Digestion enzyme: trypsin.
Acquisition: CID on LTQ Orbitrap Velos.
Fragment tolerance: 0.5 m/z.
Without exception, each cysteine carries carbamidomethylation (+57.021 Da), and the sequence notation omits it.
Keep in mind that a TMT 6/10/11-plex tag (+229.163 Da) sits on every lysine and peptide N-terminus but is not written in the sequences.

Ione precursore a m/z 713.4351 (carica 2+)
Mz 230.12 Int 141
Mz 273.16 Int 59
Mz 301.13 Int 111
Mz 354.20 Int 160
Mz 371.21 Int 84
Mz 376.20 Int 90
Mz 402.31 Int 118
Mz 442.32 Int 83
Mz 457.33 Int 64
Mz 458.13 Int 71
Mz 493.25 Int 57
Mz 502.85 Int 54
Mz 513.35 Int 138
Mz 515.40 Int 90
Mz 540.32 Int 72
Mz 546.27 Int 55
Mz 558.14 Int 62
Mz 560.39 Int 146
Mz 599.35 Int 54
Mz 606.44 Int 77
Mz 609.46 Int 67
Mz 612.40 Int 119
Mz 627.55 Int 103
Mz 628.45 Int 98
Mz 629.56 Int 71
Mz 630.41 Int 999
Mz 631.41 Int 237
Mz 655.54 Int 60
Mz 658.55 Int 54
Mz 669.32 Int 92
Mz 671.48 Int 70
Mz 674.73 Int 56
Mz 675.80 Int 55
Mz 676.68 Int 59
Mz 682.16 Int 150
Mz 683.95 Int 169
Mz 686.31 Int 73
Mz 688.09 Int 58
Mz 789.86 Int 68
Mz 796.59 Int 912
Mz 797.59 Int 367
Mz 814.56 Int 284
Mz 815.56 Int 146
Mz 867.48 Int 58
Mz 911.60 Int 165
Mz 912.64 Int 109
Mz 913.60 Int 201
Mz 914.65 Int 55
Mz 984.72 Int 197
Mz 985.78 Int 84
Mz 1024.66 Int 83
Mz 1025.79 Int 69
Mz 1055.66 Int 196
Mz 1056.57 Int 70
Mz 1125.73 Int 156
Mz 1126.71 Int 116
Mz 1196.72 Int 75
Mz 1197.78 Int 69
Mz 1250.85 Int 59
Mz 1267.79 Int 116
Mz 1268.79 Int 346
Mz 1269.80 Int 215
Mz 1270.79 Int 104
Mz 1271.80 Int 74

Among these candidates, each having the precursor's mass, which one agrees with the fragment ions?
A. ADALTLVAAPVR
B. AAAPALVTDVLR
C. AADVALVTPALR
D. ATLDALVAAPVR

Answer: D
b and y ions with a match: 10 for A, 4 for B, 2 for C and 16 for D.

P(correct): 0.99
Annotation: {"a1": 273.16, "b1": 301.13, "y3": 371.21, "b2": 402.31, "y4": 442.32, "y5": 513.35, "b3": 515.40, "y6 or b4-H2O": 612.40, "b4": 630.41, "b4 isotope": 631.41, "y8": 796.59, "y8 isotope": 797.59, "b6": 814.56, "b6 isotope": 815.56, "y9": 911.60, "y9 isotope": 912.64, "b7": 913.60, "b7 isotope": 914.65, "b8": 984.72, "b8 isotope": 985.78, "y10": 1024.66, "b9": 1055.66, "b9 isotope": 1056.57, "y11": 1125.73, "y11 isotope": 1126.71}